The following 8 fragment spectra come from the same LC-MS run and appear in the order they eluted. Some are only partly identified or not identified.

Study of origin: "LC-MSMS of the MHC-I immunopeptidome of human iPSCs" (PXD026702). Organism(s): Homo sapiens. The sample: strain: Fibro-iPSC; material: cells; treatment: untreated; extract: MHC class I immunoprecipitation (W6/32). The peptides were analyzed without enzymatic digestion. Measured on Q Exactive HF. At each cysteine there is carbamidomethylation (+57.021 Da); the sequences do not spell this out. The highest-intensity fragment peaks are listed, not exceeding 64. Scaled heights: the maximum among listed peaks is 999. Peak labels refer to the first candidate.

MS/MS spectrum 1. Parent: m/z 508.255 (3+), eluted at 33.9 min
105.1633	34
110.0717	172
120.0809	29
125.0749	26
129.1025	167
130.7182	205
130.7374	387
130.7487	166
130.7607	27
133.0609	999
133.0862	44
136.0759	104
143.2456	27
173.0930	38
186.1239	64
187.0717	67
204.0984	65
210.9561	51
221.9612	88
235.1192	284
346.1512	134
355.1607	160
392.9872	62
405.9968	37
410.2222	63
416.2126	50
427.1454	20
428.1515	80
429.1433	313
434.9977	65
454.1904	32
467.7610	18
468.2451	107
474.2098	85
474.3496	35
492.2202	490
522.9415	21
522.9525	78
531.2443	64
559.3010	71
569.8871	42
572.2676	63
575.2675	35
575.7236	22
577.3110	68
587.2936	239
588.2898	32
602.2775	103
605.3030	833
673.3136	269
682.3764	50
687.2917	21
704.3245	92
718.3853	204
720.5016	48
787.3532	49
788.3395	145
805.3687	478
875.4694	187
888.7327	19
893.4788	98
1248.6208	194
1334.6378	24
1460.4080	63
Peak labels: 133.0609 y1 +N, 204.0984 y2 +A, 704.3245 y7, 805.3687 y8 +T, 235.1192 b2 +HP, 492.2202 b4 +EQ, 605.3030 b5 +L, 718.3853 b6 +I, 410.2222 b7++ +T, 1248.6208 b11, 187.0717 y2-NH3, 687.2917 y7-NH3, 787.3532 y8-H2O, 788.3395 y8-NH3, 346.1512 b3-H2O, 474.2098 b4-H2O, 587.2936 b5-H2O, 577.3110 a5, 186.1239 int(GK), 355.1607 int(PEQ), 416.2126 int(TGKE), 468.2451 int(PEQL), 682.3764 int(PEQLIT), 110.0717 imm H
Ranking: {"HPEQLITGKEDAAN": "99%"}
Monoisotopic mass: 1521.7423 Da
Share of listed intensity explained: 61%
Bond coverage: 8 of 13

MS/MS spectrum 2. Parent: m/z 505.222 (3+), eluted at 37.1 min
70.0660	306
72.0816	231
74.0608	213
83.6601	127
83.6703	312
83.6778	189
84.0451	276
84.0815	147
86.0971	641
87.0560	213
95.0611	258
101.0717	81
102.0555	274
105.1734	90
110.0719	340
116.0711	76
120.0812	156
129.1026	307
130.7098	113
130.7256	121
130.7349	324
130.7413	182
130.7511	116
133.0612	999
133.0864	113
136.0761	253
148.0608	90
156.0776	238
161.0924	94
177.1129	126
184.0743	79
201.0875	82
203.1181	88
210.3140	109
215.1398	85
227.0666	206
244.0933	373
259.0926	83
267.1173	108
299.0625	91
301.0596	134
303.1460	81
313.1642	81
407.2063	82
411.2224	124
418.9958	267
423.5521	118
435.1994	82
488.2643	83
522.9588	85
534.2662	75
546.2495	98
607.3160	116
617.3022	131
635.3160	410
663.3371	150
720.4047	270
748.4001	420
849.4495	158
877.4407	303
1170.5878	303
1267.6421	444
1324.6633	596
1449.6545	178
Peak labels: 156.0776 y1 +H, 303.1460 y2 +F, 488.2643 y4 +GK, 313.1642 y5++ +H, 407.2063 y7++ +ST, 546.2495 y9++ +YD, 267.1173 a2, 74.0608 imm T, 84.0451 imm Q-NH3, 84.0815 imm K-NH3, 101.0717 imm Q, 110.0719 imm H, 120.0812 imm F, 136.0761 imm Y
Ranking: {"M(ox)FQYDSTHGKFH": "90%"}
Monoisotopic mass: 1512.6456 Da
Share of listed intensity explained: 17%
Bond coverage: 6 of 11

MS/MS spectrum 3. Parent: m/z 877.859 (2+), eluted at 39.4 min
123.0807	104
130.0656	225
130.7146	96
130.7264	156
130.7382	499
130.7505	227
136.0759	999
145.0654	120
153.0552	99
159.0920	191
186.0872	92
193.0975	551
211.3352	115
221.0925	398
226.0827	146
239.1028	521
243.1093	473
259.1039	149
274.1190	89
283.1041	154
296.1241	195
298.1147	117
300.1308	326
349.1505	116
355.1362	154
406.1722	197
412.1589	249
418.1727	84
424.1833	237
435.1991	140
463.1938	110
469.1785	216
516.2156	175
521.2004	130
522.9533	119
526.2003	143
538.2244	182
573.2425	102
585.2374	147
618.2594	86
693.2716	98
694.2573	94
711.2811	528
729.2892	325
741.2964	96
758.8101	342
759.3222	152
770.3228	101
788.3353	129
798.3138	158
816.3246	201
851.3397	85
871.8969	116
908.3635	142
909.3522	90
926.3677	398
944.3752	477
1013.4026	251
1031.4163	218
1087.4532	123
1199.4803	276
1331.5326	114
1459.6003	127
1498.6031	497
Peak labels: 239.1028 y2 +YG, 296.1241 y3 +G, 424.1833 y4 +Q, 538.2244 y5 +N, 259.1039 b4, 729.2892 b11, 816.3246 b12 +S, 944.3752 b13 +Q, 1031.4163 b14 +S, 1331.5326 b16 +WN, 1459.6003 b17 +Q, 221.0925 y2-H2O, 406.1722 y4-H2O, 521.2004 y5-NH3, 298.1147 b5-H2O, 355.1362 b6-H2O, 412.1589 b7-H2O, 469.1785 b8-H2O, 526.2003 b9-H2O, 711.2811 b11-H2O, 798.3138 b12-H2O, 926.3677 b13-H2O, 1013.4026 b14-H2O, 1199.4803 b15-H2O, 1498.6031 b18-H2O, 186.0872 int(GQ), 243.1093 int(NQ), 274.1190 int(SW), 300.1308 int(NQG), 349.1505 int(QGY), 463.1938 int(NQGY), 136.0759 imm Y, 159.0920 imm W
Ranking: {"GSGGGGGGGGQSQSWNQGYG": "90%"}
Monoisotopic mass: 1753.7041 Da
Share of listed intensity explained: 64%
Bond coverage: 9 of 19

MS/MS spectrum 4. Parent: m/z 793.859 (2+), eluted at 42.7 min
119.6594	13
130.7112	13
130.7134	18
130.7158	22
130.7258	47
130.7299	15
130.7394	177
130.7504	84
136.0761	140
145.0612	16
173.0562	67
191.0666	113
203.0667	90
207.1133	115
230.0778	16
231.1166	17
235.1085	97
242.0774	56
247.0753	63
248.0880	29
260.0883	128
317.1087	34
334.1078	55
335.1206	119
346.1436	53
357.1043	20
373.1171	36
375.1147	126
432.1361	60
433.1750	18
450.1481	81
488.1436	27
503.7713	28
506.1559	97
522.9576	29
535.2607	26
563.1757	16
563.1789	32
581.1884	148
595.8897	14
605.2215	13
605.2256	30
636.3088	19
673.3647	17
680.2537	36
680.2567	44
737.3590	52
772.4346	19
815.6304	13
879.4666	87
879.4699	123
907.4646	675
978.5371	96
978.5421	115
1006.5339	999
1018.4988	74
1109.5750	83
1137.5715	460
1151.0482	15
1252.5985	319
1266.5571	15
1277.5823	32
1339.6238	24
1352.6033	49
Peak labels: 191.0666 y2 +DG, 248.0880 y3 +G, 335.1206 y4 +S, 450.1481 y5 +D, 581.1884 y6 +M, 680.2567 y7 +V, 1352.6033 y14, 235.1085 b2 +YA, 535.2607 b5 +SGR, 636.3088 b6 +T, 737.3590 b7 +T, 907.4646 b9 +GI, 1006.5339 b10 +V, 503.7713 b10++, 1137.5715 b11 +M, 1252.5985 b12 +D, 1339.6238 b13 +S, 173.0562 y2-H2O, 230.0778 y3-H2O, 317.1087 y4-H2O, 432.1361 y5-H2O, 563.1757 y6-H2O, 207.1133 a2, 879.4699 a9, 978.5371 a10, 1109.5750 a11, 145.0612 int(SG), 203.0667 int(DS), 231.1166 int(VM), 242.0774 int(DSG-H2O), 247.0753 int(MD), 260.0883 int(DSG), 334.1078 int(MDS), 346.1436 int(VMD), 375.1147 int(DSGD), 433.1750 int(VMDS), 136.0761 imm Y
Ranking: {"YASGRTTGIVMDSGDG": "99%"}
Monoisotopic mass: 1585.7042 Da
Share of listed intensity explained: 81%
Bond coverage: 10 of 15

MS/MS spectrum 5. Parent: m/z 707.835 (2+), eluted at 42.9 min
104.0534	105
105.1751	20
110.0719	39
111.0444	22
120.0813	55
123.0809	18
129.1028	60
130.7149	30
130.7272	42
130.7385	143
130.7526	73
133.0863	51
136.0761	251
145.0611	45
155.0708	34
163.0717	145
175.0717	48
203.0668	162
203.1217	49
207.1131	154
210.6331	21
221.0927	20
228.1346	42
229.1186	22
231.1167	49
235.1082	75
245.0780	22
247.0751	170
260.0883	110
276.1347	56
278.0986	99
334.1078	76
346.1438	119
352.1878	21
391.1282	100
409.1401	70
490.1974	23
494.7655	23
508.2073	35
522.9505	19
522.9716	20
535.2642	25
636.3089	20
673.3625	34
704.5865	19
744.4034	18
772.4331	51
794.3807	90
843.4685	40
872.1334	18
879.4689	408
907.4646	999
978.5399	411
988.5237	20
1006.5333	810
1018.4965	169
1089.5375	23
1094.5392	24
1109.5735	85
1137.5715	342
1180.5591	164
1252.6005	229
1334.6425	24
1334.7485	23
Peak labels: 163.0717 y2 +SG, 278.0986 y3 +D, 409.1401 y4 +M, 508.2073 y5 +V, 1180.5591 y12, 235.1082 b2 +YA, 535.2642 b5 +SGR, 636.3089 b6 +T, 794.3807 b8 +TG, 907.4646 b9 +I, 1006.5333 b10 +V, 1137.5715 b11 +M, 1252.6005 b12 +D, 145.0611 y2-H2O, 260.0883 y3-H2O, 391.1282 y4-H2O, 490.1974 y5-H2O, 1018.4965 y10-H2O, 988.5237 b10-H2O, 494.7655 b10-H2O++, 207.1131 a2, 879.4689 a9, 978.5399 a10, 1109.5735 a11, 175.0717 int(DS-CO), 203.0668 int(DS), 203.1217 int(VM-CO), 231.1167 int(VM), 247.0751 int(MD), 334.1078 int(MDS), 346.1438 int(VMD), 104.0534 imm M, 136.0761 imm Y
Ranking: {"YASGRTTGIVMDSG": "99%"}
Monoisotopic mass: 1413.6558 Da
Share of listed intensity explained: 84%
Bond coverage: 8 of 13

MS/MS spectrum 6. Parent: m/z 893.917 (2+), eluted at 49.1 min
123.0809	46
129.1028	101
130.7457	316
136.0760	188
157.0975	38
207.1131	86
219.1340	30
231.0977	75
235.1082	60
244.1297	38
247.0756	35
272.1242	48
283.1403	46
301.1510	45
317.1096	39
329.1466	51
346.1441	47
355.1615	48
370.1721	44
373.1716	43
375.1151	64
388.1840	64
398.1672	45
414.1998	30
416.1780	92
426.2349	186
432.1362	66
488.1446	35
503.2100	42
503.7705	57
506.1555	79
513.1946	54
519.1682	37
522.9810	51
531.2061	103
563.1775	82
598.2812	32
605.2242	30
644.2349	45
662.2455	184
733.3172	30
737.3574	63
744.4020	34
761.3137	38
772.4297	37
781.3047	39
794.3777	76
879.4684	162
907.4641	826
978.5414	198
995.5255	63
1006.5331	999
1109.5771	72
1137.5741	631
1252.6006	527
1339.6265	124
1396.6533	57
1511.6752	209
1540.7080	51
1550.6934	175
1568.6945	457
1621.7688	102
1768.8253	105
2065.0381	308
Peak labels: 219.1340 y2 +VT, 781.3047 y8, 235.1082 b2 +YA, 737.3574 b7, 794.3777 b8 +G, 907.4641 b9 +I, 1006.5331 b10 +V, 503.7705 b10++, 1137.5741 b11 +M, 1252.6006 b12 +D, 1339.6265 b13 +S, 1396.6533 b14 +G, 1511.6752 b15 +D, 1568.6945 b16 +G, 373.1716 y4-H2O, 1550.6934 b16-H2O, 207.1131 a2, 879.4684 a9, 978.5414 a10, 1109.5771 a11, 1540.7080 a16, 129.1028 int(GV-CO), 157.0975 int(GV), 247.0756 int(MD), 272.1242 int(DGV), 317.1096 int(SGDG), 329.1466 int(GDGV), 346.1441 int(VMD), 375.1151 int(DSGD), 136.0760 imm Y
Ranking: {"YASGRTTGIVMDSGDGVT": "99%"}
Monoisotopic mass: 1785.8203 Da
Share of listed intensity explained: 68%
Bond coverage: 11 of 17

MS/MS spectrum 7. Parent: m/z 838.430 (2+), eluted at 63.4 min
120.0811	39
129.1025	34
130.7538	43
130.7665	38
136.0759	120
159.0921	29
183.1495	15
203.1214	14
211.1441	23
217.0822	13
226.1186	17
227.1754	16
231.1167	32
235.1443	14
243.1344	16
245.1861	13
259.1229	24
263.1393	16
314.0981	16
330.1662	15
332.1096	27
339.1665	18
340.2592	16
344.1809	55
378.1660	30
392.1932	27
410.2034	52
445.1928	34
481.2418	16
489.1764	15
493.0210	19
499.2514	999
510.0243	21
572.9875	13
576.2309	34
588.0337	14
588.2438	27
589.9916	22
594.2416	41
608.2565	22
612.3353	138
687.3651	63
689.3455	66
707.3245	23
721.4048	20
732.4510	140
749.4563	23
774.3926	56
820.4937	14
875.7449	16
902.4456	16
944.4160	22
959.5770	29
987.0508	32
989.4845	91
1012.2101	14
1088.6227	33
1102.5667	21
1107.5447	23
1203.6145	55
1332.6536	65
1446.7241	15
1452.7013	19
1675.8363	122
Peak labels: 902.4456 y8, 1102.5667 y10 +LS, 1203.6145 y11 +T, 1332.6536 y12 +E, 231.1167 b2 +VM, 687.3651 b6, 774.3926 b7 +S, 989.4845 b9 +QS, 203.1214 a2, 1675.8363 p
Ranking: {"VMLETLSQSPQGRVM": "90%"}
Monoisotopic mass: 1674.8433 Da
Share of listed intensity explained: 17%
Bond coverage: 7 of 14

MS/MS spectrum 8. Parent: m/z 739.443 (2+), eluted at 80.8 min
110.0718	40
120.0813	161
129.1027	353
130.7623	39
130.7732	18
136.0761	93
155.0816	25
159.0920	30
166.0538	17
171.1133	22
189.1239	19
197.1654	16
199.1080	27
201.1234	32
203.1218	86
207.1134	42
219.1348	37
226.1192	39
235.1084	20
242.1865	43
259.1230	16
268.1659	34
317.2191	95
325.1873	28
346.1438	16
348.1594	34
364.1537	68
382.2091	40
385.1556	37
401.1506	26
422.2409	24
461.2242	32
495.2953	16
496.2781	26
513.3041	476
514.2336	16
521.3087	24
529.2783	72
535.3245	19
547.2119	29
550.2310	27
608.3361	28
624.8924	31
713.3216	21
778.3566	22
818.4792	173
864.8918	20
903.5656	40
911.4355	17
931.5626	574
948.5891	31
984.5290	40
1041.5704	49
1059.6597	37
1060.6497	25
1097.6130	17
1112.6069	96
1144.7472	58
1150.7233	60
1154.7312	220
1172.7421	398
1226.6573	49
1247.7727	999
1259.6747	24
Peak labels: 189.1239 y2 +LG, 317.2191 y3 +K, 1150.7233 y11, 1247.7727 y12 +P, 171.1133 y2-H2O, 203.1218 a2, 325.1873 int(PVQ), 422.2409 int(PPVQ), 521.3087 int(PPVQV), 608.3361 int(PPVQVS)
Ranking: {"MVPPVQVSPLIKLG": "75%"}